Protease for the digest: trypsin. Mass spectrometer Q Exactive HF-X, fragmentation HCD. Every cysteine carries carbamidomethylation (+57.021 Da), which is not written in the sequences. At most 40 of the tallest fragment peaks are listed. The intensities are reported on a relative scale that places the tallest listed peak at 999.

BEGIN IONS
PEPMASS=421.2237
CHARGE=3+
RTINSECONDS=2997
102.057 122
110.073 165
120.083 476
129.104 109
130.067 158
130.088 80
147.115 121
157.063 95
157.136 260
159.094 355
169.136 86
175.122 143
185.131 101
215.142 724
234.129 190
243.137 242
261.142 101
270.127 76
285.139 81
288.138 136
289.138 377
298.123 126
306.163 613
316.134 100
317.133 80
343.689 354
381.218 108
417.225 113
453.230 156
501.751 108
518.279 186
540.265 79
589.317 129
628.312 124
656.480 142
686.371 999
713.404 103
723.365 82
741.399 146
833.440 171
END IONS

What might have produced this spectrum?
LEWFPAHFSK (secure)

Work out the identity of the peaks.
102.057: imm. E, 110.073: imm. H, 120.083: imm. F, 129.104: y1-H2O, 130.088: y1-NH3, 147.115: y1, 159.094: imm. W, 215.142: a2, 243.137: b2, 285.139: int HF, 288.138: int EW-CO, 298.123: int EW-H2O, 316.134: int EW, 343.689: y6²⁺, 381.218: y3, 417.225: y7²⁺, 453.230: int FPAH, 501.751: y8-NH3²⁺, 518.279: y4, 540.265: int PAHFS, 589.317: y5, 686.371: y6, 833.440: y7

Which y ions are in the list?
y1, y3, y4, y5, y6 and y7.